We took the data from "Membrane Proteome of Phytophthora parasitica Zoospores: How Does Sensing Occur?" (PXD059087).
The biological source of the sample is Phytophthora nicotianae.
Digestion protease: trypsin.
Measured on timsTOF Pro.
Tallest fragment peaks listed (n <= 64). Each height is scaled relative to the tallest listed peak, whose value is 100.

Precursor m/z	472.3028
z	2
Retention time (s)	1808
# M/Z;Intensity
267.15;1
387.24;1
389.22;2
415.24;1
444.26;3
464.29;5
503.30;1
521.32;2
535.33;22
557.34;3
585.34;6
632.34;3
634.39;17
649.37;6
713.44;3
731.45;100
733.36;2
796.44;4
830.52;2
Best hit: LVPVAFGIK
Confidence: almost certain, 99%
Calculated monoisotopic mass: 942.5902 Da
Share of listed intensity explained: 84%
Neutral mass: 942.591 Da
Order not fixed by the main ion series: F6-K9
Explained peaks: 389.22 int AFGI | 464.29 y4 | 535.33 y5 | 585.34 int PVAFGI | 634.39 y6 | 731.45 y7 | 830.52 y8